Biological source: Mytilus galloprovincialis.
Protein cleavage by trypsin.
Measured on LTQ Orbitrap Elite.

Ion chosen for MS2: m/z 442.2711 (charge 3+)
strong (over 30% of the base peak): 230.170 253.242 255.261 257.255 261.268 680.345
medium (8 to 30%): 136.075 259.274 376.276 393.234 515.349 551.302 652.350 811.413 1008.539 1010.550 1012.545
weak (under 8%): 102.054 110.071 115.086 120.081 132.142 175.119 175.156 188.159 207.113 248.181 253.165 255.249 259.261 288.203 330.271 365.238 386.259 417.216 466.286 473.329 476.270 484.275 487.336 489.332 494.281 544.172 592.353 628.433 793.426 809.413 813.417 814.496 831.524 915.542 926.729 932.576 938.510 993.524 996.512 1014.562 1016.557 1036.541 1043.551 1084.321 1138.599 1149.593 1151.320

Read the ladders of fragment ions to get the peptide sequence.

The precursor ion (m/z 442.2711, charge 3+) has a neutral mass of 1323.791 Da.

y ions, from the C-terminus, starting at water plus a proton (19.018):
y1 376.276: +357.258 = K(+229.16)
y(n) 831.524: +455.248 = residues left unassigned
y(n) 932.576: +101.052 = T
Whole peptide (MH+) minus the last y ion: 392.22 = Y with the terminal +229.16

From a start of one proton (1.007), the b ions read from the N-terminal end:
b1 393.234: +392.227 = Y with the terminal +229.16
b2 494.281: +101.047 = T
b3 551.302: +57.021 = G
b4 680.345: +129.043 = E
b5 793.426: +113.081 = L/I
Between the last b ion and the whole peptide (MH+ - H2O): 513.36 = a gap consistent with K(+229.16) + R

Between the cleavages of b 793.426 and y 376.276, by the precursor mass: 156.10 = R

The match is [TMT6plex]-YTGEIRK[TMT6plex] (calculated mass 1323.792 Da). These steps cannot tell L from I.

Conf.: near certain
Identified fragments: imm. E = 102.054, imm. Y = 136.075, cleaved tag = 230.170, a1 = 365.238, y1 = 376.276, b1 = 393.234, a2 = 466.286, b2-H2O = 476.270, b2 = 494.281, y2-NH3 = 515.349, b3 = 551.302, y3-NH3 = 628.433, a4 = 652.350, b4 = 680.345, b5 = 793.426, y5-NH3 = 814.496, y5 = 831.524, y6-NH3 = 915.542, y6 = 932.576